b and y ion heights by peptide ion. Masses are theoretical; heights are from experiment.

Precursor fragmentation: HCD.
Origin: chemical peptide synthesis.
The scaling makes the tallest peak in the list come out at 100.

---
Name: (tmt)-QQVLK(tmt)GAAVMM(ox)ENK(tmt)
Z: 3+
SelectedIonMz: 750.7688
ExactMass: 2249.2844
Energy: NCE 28
mz: [358.229, 376.276, 490.319, 528.352, 556.863, 585.356, 592.382, 619.361, 627.900, 677.435, 742.955, 897.437]
h: [29, 29, 14, 29, 14, 14, 57, 14, 71, 100, 57, 14]
ion: ["b1", "y1", "y2", "b5(2+)", "b6(2+)", "b3", "b7(2+)", "y3", "b8(2+)", "b9(2+)", "b10(2+)", "y5"]

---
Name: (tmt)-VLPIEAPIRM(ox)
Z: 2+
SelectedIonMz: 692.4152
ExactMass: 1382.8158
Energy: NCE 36
mz: [166.053, 322.154, 329.239, 442.323, 532.291, 603.328, 609.892, 652.460, 732.371, 781.502, 845.455, 852.539, 942.508, 949.592, 1055.592, 1062.676]
h: [4, 1, 100, 82, 2, 9, 10, 10, 2, 28, 1, 20, 8, 1, 3, 4]
ion: ["y1", "y2", "b1", "b2", "y4", "y5", "b9(2+)", "b4", "y6", "b5", "y7", "b6", "y8", "b7", "y9", "b8"]

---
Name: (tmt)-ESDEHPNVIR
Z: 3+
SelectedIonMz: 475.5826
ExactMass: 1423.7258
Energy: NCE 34
mz: [175.119, 288.203, 299.687, 359.213, 368.217, 387.271, 414.190, 432.738, 446.245, 501.314, 519.738, 533.767, 561.272, 569.272, 598.367, 625.814, 690.314, 735.426, 827.373]
h: [12, 5, 32, 6, 6, 9, 14, 6, 2, 23, 7, 1, 53, 5, 100, 1, 59, 2, 12]
ion: ["y1", "y2", "y5(2+)", "b1", "y6(2+)", "y3", "b5(2+)", "y7(2+)", "b2", "y4", "b7(2+)", "y9(2+)", "b3", "b8(2+)", "y5", "b9(2+)", "b4", "y6", "b5"]

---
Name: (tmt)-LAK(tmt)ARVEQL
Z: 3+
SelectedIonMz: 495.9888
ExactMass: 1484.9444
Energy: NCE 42
mz: [132.102, 260.160, 343.254, 386.278, 414.291, 421.797, 499.847, 536.837, 572.356, 613.903, 715.410, 1143.705]
h: [33, 6, 50, 100, 22, 58, 6, 22, 42, 17, 6, 3]
ion: ["y1", "y2", "b1", "b3(2+)", "b2", "b4(2+)", "b5(2+)", "y7(2+)", "y8(2+)", "b7(2+)", "y6", "y8"]

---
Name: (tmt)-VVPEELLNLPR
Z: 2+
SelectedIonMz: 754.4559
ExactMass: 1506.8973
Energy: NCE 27
mz: [175.119, 272.172, 329.239, 385.256, 428.307, 499.299, 540.806, 590.340, 612.383, 654.402, 725.467, 783.445, 854.509, 896.529, 1009.613, 1080.605, 1123.656, 1179.673, 1236.740]
h: [2, 8, 52, 3, 100, 3, 2, 4, 2, 8, 15, 13, 7, 4, 4, 53, 3, 20, 4]
ion: ["y1", "y2", "b1", "y3", "b2", "y4", "y9(2+)", "y10(2+)", "y5", "b4", "y6", "b5", "y7", "b6", "b7", "y9", "b8", "y10", "b9"]

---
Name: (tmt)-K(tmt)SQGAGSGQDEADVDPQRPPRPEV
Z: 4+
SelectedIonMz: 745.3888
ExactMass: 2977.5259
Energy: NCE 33
mz: [294.218, 344.182, 401.763, 430.274, 465.792, 494.303, 537.819, 538.304, 566.330, 595.817, 630.359, 645.352, 687.872, 694.388, 738.384, 752.394, 762.389, 787.912, 802.905, 845.426, 894.960, 930.577, 952.474, 952.958, 1075.601]
h: [1, 2, 3, 2, 2, 2, 3, 100, 2, 2, 3, 18, 14, 7, 6, 8, 7, 3, 4, 21, 2, 1, 33, 28, 1]
ion: ["b1(2+)", "y3", "b3(2+)", "b4(2+)", "b5(2+)", "b6(2+)", "b7(2+)", "y9(2+)", "b8(2+)", "y10(2+)", "b9(2+)", "y11(2+)", "b10(2+)", "y6", "y13(2+)", "b11(2+)", "b18(3+)", "b12(2+)", "y14(2+)", "b13(2+)", "b14(2+)", "b5", "b15(2+)", "y17(2+)", "y9"]

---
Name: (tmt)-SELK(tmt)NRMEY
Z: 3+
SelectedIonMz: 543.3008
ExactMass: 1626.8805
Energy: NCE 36
mz: [182.081, 317.202, 446.245, 458.797, 515.818, 559.329, 591.829, 598.265, 656.350, 712.308]
h: [31, 12, 69, 100, 54, 15, 46, 4, 42, 12]
ion: ["y1", "b1", "b2", "b4(2+)", "b5(2+)", "b3", "y7(2+)", "y4", "y8(2+)", "y5"]

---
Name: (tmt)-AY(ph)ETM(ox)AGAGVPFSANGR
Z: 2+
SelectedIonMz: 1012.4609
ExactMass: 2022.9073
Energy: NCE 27
mz: [175.119, 232.140, 301.207, 346.183, 417.220, 504.252, 544.237, 673.280, 748.374, 774.327, 847.442, 904.464, 921.363, 975.501, 992.400, 1032.522, 1049.421, 1103.559, 1120.458, 1177.480, 1250.595, 1276.548, 1351.642, 1520.669]
h: [6, 8, 8, 7, 8, 12, 8, 11, 100, 7, 6, 17, 7, 9, 9, 16, 5, 10, 8, 9, 3, 48, 8, 5]
ion: ["y1", "y2", "b1", "y3", "y4", "y5", "b2", "b3", "y7", "b4", "y8", "y9", "b5", "y10", "b6", "y11", "b7", "y12", "b8", "b9", "y13", "b10", "y14", "b12"]